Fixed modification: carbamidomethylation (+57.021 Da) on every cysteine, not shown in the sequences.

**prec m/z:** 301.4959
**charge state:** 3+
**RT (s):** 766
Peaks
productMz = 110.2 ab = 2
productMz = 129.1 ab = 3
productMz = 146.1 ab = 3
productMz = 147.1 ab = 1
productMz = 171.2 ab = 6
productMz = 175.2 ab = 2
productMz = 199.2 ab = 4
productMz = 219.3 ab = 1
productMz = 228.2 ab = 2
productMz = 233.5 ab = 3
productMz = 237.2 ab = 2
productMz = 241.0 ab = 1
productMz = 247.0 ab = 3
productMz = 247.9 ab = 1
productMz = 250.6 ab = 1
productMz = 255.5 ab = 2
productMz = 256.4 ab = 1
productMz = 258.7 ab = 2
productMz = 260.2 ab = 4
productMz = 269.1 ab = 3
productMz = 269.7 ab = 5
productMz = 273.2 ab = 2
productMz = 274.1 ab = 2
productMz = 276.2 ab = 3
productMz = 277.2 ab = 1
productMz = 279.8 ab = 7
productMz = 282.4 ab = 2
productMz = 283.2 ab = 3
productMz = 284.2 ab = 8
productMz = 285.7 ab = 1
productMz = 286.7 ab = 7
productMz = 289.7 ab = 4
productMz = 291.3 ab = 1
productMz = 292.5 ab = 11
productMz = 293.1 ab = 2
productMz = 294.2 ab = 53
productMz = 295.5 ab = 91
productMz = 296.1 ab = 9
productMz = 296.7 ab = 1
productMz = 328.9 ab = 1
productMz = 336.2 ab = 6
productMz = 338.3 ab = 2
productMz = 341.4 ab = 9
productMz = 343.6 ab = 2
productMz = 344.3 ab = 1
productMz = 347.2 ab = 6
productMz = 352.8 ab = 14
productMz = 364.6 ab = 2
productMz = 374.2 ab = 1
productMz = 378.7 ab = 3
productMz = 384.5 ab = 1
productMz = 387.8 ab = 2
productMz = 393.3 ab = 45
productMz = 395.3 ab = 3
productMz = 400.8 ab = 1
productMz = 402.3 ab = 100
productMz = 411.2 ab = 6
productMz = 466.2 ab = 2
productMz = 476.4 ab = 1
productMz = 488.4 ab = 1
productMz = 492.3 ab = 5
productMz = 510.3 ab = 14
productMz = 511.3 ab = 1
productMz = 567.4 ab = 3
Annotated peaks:
294.2 y2
284.2 y5^2+
352.8 y6^2+
402.3 y7^2+
199.2 b2
336.2 b3
378.7 b7^2+
129.1 y1-18
393.3 y7-18^2+
171.2 a2
295.5 precursor-18^3+
Sequence: VVHTGDFK (0.99)
Modified residues: none
Calculated monoisotopic mass: 901.4658 Da
Precursor error: +0.1 ppm
Backbone bonds with an ion: 5 of 7
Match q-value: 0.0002
Measured neutral mass: 901.466 Da

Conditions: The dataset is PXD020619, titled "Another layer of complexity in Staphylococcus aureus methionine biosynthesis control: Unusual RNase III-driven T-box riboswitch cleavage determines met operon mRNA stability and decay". Sample from Staphylococcus aureus subsp. aureus str. Newman. Recorded for this sample: strain: Newman; material: cells; medium: chemically defined medium without methionine; treatment: methionine addition after methionine deprivation; dose: 10 mM methionine; time: 60 min after methionine addition; method: Orbitrap Elite, label-free. The protease here was trypsin. Fragmented using CID. The fragment scans are low resolution (about ±0.5 m/z).